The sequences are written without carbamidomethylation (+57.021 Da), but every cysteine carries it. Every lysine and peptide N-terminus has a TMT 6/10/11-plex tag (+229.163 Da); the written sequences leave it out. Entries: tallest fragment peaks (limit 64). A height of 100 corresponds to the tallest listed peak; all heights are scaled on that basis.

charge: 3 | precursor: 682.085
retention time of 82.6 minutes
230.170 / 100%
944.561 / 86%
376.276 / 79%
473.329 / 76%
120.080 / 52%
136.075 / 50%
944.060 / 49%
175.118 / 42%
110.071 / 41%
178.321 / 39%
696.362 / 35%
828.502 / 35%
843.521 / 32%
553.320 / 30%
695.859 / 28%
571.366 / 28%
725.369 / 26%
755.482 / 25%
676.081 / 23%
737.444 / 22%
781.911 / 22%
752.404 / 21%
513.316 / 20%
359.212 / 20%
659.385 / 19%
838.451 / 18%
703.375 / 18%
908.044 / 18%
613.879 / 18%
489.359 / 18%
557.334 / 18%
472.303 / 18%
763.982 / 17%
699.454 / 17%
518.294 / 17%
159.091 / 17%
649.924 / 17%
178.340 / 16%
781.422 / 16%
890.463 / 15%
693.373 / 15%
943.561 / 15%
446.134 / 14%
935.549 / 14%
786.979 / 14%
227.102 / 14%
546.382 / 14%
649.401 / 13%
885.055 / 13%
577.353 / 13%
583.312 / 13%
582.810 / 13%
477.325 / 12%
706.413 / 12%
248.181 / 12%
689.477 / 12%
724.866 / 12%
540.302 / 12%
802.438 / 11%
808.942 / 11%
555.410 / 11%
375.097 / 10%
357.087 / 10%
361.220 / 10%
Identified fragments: 175.118 = y1; 230.170 = intact tag; 359.212 = b1; 518.294 = y4; 571.366 = b3; 649.924 = b8^2; 676.081 = precursor-H2O^3; 699.454 = b9^2; 737.444 = y11^2; 755.482 = b5; 763.982 = b10^2; 786.979 = y12^2; 828.502 = b11^2; 843.521 = y13^2
Best candidate: ELVLAVSKVEELTR
Est. probability: 0.99
Chemical formula: C86[13C]8H164N20[15N]2O27
Monoisotopic mass: 2043.2345 Da
Backbone bonds with an ion: 9 of 13
Organism: Homo sapiens
Stretches of unproven order: L4-A5, V6-K8, L12-T13

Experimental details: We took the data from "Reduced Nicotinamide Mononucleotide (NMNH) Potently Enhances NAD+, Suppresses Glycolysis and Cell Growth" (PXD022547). The sample under study is from Homo sapiens. Sample conditions: material: cultured cells. Protease for the digest: trypsin. These are HCD spectra acquired on Orbitrap Fusion Lumos.